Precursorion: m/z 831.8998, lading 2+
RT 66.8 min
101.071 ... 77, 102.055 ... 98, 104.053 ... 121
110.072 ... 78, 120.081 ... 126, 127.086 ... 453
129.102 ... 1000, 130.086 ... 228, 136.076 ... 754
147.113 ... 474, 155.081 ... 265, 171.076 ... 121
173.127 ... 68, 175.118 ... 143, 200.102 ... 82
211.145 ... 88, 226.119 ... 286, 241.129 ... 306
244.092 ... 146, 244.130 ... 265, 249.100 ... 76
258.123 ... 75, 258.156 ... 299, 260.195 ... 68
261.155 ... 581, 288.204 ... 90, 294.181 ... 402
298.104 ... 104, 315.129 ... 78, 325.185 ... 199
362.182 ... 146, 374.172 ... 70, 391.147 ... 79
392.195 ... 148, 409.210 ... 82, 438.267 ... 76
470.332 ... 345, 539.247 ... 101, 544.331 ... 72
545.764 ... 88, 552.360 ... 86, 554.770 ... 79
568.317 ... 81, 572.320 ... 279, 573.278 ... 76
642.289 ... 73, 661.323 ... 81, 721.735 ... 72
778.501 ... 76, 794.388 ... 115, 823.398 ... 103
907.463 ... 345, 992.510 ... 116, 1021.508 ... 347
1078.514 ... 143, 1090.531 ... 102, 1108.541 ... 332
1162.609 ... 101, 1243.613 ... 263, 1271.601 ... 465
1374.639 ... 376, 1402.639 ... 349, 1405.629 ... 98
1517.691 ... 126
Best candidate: TRPEFYLNSYMNK
Posterior probability: 99%
Chemical formula: C75H111N19O22S; Error: -1.3 ppm; Cleavages seen: 8 of 12; Observed mass: 1661.785 Da; Order taken from the database: T1-R2, P3-Y6
Fragment annotation: 129.102 y1-H2O, 136.076 imm Y, 261.155 y2, 147.113 y1, 1271.601 b10, 1374.639 a11, 1402.639 b11, 1021.508 b8, 907.463 b7, 1108.541 b9, 241.129 b2-NH3, 258.156 b2, 244.130 y2-NH3, 1243.613 a10, 130.086 y1-NH3, 392.195 y3, 120.081 imm F, 104.053 imm M, 794.388 b6, 1090.531 b9-H2O, 102.055 imm E, 1405.629 y11, 545.764 b9-H2O^2, 554.770 b9^2, 642.289 y5, 374.172 internal-PEF

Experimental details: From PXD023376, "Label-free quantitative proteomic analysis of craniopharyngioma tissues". Organism(s): Homo sapiens. Label-free proteomic comparison of the two craniopharyngioma subtypes, adamantinomatous (ACP) and papillary (PCP), using frozen tumor tissue. Six ACP and six PCP tumors were each analysed by single-run LC-MS/MS to find subtype-associated protein changes. Experimental condition: material: tumor tissue; clinical group: papillary craniopharyngioma. The protease used was trypsin. Instrument: Q Exactive Plus, HCD.